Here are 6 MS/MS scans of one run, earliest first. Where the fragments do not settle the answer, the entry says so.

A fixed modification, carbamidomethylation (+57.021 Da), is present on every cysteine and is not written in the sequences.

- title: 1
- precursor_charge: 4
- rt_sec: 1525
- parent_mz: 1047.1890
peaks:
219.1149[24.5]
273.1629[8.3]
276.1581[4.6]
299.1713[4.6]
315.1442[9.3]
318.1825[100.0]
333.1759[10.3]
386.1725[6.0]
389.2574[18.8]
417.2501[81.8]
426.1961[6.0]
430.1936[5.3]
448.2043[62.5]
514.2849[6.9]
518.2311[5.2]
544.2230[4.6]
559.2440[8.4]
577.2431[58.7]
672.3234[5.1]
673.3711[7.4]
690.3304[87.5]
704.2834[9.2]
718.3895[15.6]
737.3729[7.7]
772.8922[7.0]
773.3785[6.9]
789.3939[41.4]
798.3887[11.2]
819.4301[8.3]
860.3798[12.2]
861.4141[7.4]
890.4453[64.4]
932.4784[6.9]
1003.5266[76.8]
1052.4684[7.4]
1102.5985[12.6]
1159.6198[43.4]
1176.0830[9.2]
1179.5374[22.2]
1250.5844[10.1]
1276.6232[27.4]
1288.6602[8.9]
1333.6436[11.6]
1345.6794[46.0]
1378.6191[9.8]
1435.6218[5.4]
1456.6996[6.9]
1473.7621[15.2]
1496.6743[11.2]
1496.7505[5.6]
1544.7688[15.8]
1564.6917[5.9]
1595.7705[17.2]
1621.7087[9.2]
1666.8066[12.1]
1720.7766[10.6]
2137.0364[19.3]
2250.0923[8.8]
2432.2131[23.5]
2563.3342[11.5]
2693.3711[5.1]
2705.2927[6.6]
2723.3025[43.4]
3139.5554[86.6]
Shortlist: no confident match

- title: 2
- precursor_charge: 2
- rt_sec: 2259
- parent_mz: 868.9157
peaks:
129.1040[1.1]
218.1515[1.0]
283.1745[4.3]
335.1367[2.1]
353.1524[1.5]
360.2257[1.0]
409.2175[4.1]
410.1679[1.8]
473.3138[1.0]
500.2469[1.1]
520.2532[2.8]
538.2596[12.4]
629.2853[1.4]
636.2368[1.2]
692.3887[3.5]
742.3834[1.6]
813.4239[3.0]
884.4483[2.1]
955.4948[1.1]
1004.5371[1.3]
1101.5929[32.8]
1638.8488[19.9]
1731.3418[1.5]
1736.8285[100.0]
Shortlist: unassigned

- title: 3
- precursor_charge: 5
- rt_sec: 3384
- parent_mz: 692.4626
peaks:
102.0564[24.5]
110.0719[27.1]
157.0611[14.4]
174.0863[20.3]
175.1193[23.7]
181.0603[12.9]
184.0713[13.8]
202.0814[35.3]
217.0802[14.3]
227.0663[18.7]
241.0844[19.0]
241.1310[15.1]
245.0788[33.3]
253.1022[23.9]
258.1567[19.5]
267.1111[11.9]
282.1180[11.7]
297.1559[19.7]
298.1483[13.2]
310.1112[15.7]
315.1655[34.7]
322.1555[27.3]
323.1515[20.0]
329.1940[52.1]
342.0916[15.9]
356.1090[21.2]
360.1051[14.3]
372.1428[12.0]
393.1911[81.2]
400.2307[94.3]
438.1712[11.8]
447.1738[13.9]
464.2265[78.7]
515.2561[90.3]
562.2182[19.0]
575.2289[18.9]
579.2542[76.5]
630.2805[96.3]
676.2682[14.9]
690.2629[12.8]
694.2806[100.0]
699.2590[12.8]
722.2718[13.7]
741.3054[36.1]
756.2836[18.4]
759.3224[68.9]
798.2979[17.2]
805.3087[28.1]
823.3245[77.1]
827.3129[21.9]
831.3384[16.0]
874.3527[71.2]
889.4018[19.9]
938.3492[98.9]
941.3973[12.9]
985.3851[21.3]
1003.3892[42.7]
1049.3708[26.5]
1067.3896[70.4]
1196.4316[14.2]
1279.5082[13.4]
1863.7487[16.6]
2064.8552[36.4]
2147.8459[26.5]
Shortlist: {"NSIAGHGHDHDHGQDT(ph)GGSNSTEEDEDDAAM(ox)R": "40%", "NSIAGHGHDHDHGQDTGGSNS(ph)TEEDEDDAAM(ox)R": "20%", "NSIAGHGHDHDHGQDTGGS(ph)NSTEEDEDDAAM(ox)R": "20%", "NSIAGHGHDHDHGQDTGGSNST(ph)EEDEDDAAM(ox)R": "5%"}
Same sequence; the site is what is uncertain.
Interpreted peaks (best match): imm(H) = 110.0719 | a2 = 174.0863 | y1 = 175.1193 | b2-H2O = 184.0713 | b2 = 202.0814 | y2-CH4SO = 258.1567 | b3-H2O = 297.1559 | int GHD = 310.1112 | b3 = 315.1655 | y2 = 322.1555 | y3-CH4SO = 329.1940 | int DED-H2O = 342.0916 | int DED = 360.1051 | y3 = 393.1911 | y4-CH4SO = 400.2307 | int DHGQ = 438.1712 | int HGHD = 447.1738 | y4 = 464.2265 | y5-CH4SO = 515.2561 | y5 = 579.2542 | y6-CH4SO = 630.2805 | y6-H2O = 676.2682 | y6 = 694.2806 | y7-CH4SO = 759.3224 | y7-H2O = 805.3087 | y7 = 823.3245 | b16-H3PO4^2 = 831.3384 | y8-CH4SO = 874.3527 | y8 = 938.3492 | y9-CH4SO = 1003.3892 | y9-H2O = 1049.3708 | y9 = 1067.3896 | y10 = 1196.4316

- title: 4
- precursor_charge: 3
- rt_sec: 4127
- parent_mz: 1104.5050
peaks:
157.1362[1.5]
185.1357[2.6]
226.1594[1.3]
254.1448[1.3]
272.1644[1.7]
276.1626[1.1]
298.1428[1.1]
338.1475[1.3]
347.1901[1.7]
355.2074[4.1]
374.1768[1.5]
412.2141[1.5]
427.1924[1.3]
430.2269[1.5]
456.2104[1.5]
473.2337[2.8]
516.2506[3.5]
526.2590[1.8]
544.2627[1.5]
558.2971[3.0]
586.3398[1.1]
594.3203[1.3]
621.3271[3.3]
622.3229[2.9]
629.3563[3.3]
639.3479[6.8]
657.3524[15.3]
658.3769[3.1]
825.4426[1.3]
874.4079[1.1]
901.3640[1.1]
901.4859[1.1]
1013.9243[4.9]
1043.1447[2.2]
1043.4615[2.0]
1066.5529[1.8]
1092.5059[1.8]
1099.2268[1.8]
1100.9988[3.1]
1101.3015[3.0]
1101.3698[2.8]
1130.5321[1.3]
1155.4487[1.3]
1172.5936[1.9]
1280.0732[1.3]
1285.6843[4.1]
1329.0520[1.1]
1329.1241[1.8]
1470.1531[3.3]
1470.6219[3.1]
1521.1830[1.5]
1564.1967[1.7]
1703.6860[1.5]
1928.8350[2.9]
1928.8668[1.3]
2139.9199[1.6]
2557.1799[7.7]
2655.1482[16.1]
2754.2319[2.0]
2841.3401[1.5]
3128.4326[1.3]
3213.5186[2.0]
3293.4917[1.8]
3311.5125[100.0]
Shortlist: {"ALSTGQVPAEFALPKPDTNMAEAS(ph)EEAEAEK": "80%", "ALSTGQVPAEFALPKPDT(ph)NMAEASEEAEAEK": "10%"}
Same sequence; the site is what is uncertain.
Interpreted peaks (best match): a2 = 157.1362 | b3 = 272.1644 | y3 = 347.1901 | b5-H2O = 412.2141 | b5 = 430.2269 | b6 = 558.2971 | b7-H2O = 639.3479 | b7 = 657.3524 | b9 = 825.4426 | y18^2 = 1013.9243 | y21-H3PO4^2 = 1130.5321 | b12 = 1172.5936 | b13 = 1285.6843 | y27^2 = 1470.1531 | y29^2 = 1564.1967 | y16-H3PO4 = 1703.6860 | y18-H3PO4 = 1928.8668 | y19 = 2139.9199 | y24-H3PO4 = 2557.1799 | y24 = 2655.1482 | y25 = 2754.2319 | y27-H3PO4 = 2841.3401 | p = 3311.5125

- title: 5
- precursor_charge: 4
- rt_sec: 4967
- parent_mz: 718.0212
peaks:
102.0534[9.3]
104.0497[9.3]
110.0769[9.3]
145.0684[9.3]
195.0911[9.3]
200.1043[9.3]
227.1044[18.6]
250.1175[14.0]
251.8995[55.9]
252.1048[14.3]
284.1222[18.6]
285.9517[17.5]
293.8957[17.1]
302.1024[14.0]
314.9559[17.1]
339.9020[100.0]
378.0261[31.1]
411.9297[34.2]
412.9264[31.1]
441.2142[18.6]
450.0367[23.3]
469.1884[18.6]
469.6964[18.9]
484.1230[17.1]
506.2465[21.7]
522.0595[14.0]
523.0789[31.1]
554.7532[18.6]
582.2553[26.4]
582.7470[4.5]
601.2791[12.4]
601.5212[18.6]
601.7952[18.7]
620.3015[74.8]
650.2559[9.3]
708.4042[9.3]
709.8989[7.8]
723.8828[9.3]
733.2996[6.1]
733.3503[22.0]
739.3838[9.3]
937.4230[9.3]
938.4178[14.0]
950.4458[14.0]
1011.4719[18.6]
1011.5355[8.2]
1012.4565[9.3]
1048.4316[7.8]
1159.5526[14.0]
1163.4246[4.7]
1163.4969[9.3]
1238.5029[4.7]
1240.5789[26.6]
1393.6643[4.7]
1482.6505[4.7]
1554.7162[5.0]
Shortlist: no reliable match

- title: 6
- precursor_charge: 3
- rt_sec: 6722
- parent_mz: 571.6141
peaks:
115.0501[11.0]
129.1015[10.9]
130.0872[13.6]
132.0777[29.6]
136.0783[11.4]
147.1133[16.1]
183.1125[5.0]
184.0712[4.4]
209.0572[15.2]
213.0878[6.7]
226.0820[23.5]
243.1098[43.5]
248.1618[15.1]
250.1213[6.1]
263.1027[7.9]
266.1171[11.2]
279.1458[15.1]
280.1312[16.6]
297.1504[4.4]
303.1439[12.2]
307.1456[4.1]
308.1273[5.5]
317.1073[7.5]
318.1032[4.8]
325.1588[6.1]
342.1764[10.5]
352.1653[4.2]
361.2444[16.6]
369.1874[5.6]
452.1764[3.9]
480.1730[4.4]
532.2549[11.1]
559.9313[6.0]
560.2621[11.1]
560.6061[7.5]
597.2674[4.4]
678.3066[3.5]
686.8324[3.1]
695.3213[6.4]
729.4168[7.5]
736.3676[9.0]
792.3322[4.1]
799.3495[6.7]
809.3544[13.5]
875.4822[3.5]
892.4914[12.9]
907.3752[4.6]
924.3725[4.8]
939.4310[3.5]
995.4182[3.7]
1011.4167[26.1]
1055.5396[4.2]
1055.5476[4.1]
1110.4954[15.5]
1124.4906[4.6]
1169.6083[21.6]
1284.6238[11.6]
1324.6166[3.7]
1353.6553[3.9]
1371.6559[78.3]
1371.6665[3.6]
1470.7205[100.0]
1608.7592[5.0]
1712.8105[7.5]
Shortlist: not identified

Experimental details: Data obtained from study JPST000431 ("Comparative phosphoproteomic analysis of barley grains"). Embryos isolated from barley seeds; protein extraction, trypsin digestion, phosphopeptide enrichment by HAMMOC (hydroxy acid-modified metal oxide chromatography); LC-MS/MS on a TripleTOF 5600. Sample details: organism: Hordeum vulgare; material: seed embryo; extract: phosphopeptide enrichment (HAMMOC). Peptides were produced with trypsin as the protease. The mass spectrometer used for acquisition was TripleTOF 5600.